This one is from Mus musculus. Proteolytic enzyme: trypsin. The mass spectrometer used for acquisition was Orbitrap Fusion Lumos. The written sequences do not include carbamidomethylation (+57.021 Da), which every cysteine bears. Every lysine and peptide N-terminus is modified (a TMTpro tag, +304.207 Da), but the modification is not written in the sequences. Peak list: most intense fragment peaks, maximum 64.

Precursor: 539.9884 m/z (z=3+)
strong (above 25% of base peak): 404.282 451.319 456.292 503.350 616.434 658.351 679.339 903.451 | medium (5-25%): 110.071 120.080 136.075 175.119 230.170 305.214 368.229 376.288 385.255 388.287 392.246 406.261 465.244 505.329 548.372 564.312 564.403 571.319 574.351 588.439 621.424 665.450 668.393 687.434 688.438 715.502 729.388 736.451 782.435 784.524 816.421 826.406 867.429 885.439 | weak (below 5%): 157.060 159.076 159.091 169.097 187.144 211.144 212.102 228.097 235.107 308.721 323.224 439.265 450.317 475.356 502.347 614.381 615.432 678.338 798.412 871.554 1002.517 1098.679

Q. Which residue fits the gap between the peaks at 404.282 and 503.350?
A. The residue matching the gap of 99.068 is valine (V), residue mass 99.068.

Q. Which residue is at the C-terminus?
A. Arginine (R).

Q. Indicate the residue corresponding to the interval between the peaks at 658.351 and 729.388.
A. Here the gap is 71.037, a match for alanine (A) with its residue mass of 71.037.

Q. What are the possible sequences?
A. VVLVSSASDAPLR (confidence 99%)

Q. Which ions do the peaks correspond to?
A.
| m/z | ion |
|---|---|
| 175.119 | y(1) |
| 385.255 | y(3) |
| 456.292 | y(4) |
| 571.319 | y(5) |
| 658.351 | y(6) |
| 729.388 | y(7) |
| 816.421 | y(8) |
| 903.451 | y(9) |
| 1002.517 | y(10) |
| 404.282 | b(1) |
| 503.350 | b(2) |
| 616.434 | b(3) |
| 715.502 | b(4) |
| 368.229 | y(3)-NH3 |
| 439.265 | y(4)-NH3 |
| 798.412 | y(8)-H2O |
| 885.439 | y(9)-H2O |
| 784.524 | b(5)-H2O |
| 871.554 | b(6)-H2O |
| 376.288 | a(1) |
| 475.356 | a(2) |
| 588.439 | a(3) |
| 159.076 | internal SA |
| 169.097 | internal AP |
| 211.144 | internal PL |
| 305.214 | intact tag |

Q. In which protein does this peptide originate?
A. Utrophin (Utrn, E9Q6R7), residues 2206 to 2218.